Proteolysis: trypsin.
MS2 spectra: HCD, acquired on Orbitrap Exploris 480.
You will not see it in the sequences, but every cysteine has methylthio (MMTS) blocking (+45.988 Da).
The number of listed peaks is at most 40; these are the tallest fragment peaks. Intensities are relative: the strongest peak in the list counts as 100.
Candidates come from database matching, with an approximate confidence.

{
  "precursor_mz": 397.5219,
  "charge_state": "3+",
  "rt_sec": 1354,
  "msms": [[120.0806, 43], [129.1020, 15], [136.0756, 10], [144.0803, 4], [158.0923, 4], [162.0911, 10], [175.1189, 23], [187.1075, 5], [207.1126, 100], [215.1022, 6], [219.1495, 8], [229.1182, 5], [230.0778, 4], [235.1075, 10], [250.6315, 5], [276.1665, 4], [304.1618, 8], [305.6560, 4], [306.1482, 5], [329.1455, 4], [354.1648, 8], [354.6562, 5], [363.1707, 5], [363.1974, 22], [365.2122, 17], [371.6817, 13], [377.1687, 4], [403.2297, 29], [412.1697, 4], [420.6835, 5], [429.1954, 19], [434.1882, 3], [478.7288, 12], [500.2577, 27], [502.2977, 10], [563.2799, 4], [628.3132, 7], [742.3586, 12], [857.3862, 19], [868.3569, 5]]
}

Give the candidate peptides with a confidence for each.
SFVDNQHSTR
Match probability: 99%

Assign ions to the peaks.
207.1126 [a_2], 120.0806 [immonium F], 500.2577 [y_4], 175.1189 [y_1], 363.1974 [y_3], 857.3862 [y_7], 429.1954 [y_7^2+], 371.6817 [y_6^2+], 478.7288 [y_8^2+], 742.3586 [y_6], 235.1075 [b_2], 628.3132 [y_5], 215.1022 [int(VD)], 187.1075 [int(VD-28)], 306.1482 [y_5-17^2+], 250.6315 [y_4^2+], 420.6835 [y_7-17^2+], 363.1707 [y_6-17^2+], 305.6560 [y_5-18^2+], 230.0778 [int(DN)], 276.1665 [y_2], 329.1455 [int(VDN)], 158.0923 [y_1-17]

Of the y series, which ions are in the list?
y1, y2, y3, y4, y5, y6, y7 and y8.

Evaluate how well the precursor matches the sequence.
Calculation gives m/z 397.5231, hence an error of -3.1 ppm.

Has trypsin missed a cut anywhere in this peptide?
No, none.